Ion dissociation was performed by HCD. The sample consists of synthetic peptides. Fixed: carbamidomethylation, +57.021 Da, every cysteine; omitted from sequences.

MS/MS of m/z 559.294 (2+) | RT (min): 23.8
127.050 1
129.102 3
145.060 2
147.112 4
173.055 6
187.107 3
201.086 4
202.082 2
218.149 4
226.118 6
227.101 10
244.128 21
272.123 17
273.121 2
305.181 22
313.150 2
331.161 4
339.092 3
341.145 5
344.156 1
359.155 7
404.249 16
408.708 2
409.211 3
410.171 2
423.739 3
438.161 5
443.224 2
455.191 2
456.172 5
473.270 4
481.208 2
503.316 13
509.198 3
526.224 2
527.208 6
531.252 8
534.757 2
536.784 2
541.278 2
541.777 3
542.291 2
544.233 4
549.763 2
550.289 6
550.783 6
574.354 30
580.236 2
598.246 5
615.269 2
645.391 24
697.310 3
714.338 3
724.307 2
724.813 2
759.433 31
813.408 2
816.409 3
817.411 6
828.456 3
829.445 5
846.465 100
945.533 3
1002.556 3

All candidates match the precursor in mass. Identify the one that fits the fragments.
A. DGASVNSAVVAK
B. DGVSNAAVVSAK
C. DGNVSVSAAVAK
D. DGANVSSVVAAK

The peptide is DGVSNAAVVSAK (B). b and y ions matched: 8 for A, 20 for B, 7 for C and 8 for D.

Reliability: confident
Ion assignments: 147.112 [y1]; 218.149 [y2]; 305.181 [y3]; 404.249 [y4]; 503.316 [y5]; 574.354 [y6]; 645.391 [y7]; 759.433 [y8]; 846.465 [y9]; 423.739 [y9^2]; 945.533 [y10]; 473.270 [y10^2]; 1002.556 [y11]; 173.055 [b2]; 272.123 [b3]; 359.155 [b4]; 544.233 [b6]; 615.269 [b7]; 714.338 [b8]; 813.408 [b9]; 129.102 [y1-H2O]; 828.456 [y9-H2O]; 829.445 [y9-NH3]; 341.145 [b4-H2O]; 455.191 [b5-H2O]; 456.172 [b5-NH3]; 526.224 [b6-H2O]; 527.208 [b6-NH3]; 598.246 [b7-NH3]; 697.310 [b8-NH3]; 145.060 [a2]; 244.128 [a3]; 331.161 [a4]; 550.289 [precursor-H2O^2]; 550.783 [precursor-NH3^2]; 187.107 [internal VS]; 202.082 [internal SN]; 344.156 [internal SNAA]